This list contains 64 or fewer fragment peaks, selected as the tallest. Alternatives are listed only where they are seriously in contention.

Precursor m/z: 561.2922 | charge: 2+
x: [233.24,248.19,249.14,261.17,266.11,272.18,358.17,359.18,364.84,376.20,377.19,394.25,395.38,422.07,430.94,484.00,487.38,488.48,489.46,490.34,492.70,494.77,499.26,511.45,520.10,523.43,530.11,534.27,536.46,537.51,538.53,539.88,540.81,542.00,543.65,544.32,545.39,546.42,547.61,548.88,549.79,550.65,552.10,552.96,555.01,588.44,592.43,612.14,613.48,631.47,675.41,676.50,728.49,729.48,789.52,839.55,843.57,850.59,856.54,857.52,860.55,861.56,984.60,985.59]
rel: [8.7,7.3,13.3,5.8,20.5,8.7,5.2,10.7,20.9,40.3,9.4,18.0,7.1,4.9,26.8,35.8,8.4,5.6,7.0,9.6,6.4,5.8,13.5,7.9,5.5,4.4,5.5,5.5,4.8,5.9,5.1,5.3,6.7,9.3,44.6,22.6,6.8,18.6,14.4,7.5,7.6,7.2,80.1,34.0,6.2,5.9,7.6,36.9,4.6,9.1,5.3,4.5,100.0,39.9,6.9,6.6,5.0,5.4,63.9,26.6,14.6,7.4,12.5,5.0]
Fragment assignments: y2 +PR at 272.18, y4 +YV at 534.27, y5 +P at 631.47, y6 +P at 728.49, y6(2+) at 364.84, y7 +Q at 856.54, y8 +Q at 984.60, b2 +HQ at 266.11, b3 +Q at 394.25, b5 +PP at 588.44, b7 +YV at 850.59, y7-17 at 839.55, b2-18 at 248.19, b2-17 at 249.14, b3-18 or b6(2+) at 376.20, precursor-18(2+) at 552.10, y6 M+1 at 729.48, y7 M+1 at 857.52, y8 M+1 at 985.59
Assignment: HQQPPYVPR 0.99
Modified residues: none | Precursor mass error: -7.1 ppm | Backbone bonds with an ion: 6 of 8 | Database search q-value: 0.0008 | Protein match: Phototropin (PHOT, Q8LPD9) | Neutral mass: 1120.570 Da | Order not fixed by the main ion series: Y6-V7, P8-R9

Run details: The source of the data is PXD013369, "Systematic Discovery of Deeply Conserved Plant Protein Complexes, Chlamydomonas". Taxon: Chlamydomonas reinhardtii. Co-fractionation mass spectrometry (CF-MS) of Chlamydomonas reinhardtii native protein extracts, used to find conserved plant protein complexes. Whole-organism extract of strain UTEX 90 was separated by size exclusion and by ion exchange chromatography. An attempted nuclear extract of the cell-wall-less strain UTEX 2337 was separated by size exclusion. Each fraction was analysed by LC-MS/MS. Experimental condition: run type: fraction series; strain: UTEX 2337 (cell wall-less); material: whole cells; extract: nuclear extract (CelLytic PN kit); method: size exclusion fractionation (BioSep-SEC-s4000), Orbitrap Fusion; fraction: 34. enzyme=trypsin. Fragments were measured at unit resolution, so match them within 0.5 m/z.